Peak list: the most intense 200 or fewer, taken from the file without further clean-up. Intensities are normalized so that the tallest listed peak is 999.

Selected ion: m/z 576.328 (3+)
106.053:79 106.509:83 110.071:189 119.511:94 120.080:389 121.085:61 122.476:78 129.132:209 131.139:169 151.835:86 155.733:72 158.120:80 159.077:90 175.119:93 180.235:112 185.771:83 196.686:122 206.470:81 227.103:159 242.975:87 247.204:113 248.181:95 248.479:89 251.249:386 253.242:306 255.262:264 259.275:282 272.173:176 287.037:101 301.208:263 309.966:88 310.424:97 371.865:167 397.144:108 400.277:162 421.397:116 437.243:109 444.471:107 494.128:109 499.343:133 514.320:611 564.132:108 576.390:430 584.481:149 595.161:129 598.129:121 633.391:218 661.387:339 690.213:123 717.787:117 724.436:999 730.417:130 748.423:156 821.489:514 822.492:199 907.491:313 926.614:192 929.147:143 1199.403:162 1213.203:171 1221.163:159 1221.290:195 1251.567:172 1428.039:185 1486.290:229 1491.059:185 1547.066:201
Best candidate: (+229.16)-AVNFSASPPEIIPR [0.99]
PTMs: a TMT 6/10/11-plex tag on the N-terminus
Theoretical neutral mass: 1725.9617 Da
Matched intensity: 39%
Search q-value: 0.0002
Protein's organism: Mytilus galloprovincialis
Neutral mass: 1725.962 Da
Residues the ladder does not order: A6-S7, P9-I12
Matched peaks:
- y1 +R, 175.119
- y2 +P, 272.173
- y6, 724.436
- y7 +P, 821.489
- b1 +(+229.16)-A, 301.208
- b2 +V, 400.277
- b3 +N, 514.320
- b4 +F, 661.387
- b5 +S, 748.423
- b5-H2O, 730.417
- a4, 633.391
- internal PPEI, 437.243
- immonium F, 120.080
- reporter ion, 129.132
- reporter ion, 131.139
- immonium F isotope, 121.085
- y7 isotope, 822.492

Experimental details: The sample under study is from Mytilus galloprovincialis. Sample conditions: run type: fraction series; material: gills; mixed conditions: control, solvent control (acetone) and TDCPP 10 µg/L at 7 and 28 days; extract: high pH reversed-phase peptide fraction; fraction: fraction 6. The proteins were cleaved with trypsin. The peptides were measured on LTQ Orbitrap Elite.